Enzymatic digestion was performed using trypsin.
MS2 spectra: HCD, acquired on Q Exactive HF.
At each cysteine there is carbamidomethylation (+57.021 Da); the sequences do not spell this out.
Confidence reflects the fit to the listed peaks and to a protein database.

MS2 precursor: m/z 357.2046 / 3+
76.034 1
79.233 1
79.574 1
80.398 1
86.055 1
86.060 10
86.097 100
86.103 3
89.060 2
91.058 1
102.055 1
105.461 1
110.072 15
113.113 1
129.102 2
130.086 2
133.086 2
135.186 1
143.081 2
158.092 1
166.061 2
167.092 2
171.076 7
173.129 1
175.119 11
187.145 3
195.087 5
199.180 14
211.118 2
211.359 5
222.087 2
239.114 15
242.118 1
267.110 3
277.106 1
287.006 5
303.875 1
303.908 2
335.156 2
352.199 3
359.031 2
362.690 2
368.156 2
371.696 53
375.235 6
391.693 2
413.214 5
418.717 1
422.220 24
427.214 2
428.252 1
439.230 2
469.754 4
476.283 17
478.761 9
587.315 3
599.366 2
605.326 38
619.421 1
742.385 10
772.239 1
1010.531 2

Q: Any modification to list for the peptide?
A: Modifications to report: none.

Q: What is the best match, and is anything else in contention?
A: LLTHETSIR
Probability correct: 99%
Alternative assignments: none in contention

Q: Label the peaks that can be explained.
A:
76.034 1 n/a
79.233 1 n/a
79.574 1 n/a
80.398 1 n/a
86.055 1 n/a
86.060 10 n/a
86.097 100 imm. L/I
86.103 3 n/a
89.060 2 n/a
91.058 1 n/a
102.055 1 imm. E
105.461 1 n/a
110.072 15 imm. H
113.113 1 n/a
129.102 2 n/a
130.086 2 n/a
133.086 2 n/a
135.186 1 n/a
143.081 2 n/a
158.092 1 y1-NH3
166.061 2 n/a
167.092 2 n/a
171.076 7 n/a
173.129 1 n/a
175.119 11 y1
187.145 3 n/a
195.087 5 n/a
199.180 14 a2
211.118 2 int TH-CO
211.359 5 n/a
222.087 2 n/a
239.114 15 int TH
242.118 1 n/a
267.110 3 int HE
277.106 1 n/a
287.006 5 n/a
303.875 1 n/a
303.908 2 n/a
335.156 2 n/a
352.199 3 int LTH
359.031 2 n/a
362.690 2 y6-H2O^2
368.156 2 int THE
371.696 53 y6^2
375.235 6 y3
391.693 2 n/a
413.214 5 y7-H2O^2
418.717 1 n/a
422.220 24 y7^2
427.214 2 n/a
428.252 1 n/a
439.230 2 n/a
469.754 4 y8-H2O^2
476.283 17 y4
478.761 9 y8^2
587.315 3 y5-H2O
599.366 2 n/a
605.326 38 y5
619.421 1 n/a
742.385 10 y6
772.239 1 n/a
1010.531 2 n/a

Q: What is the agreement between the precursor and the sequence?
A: By calculation the m/z is 357.2049, which means an error of -0.7 ppm.

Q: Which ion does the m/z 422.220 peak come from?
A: m/z 422.220, ion y7^2, the last 7 residues (THETSIR), charge 2+.

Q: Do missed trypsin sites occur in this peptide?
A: Missed cleavages: none.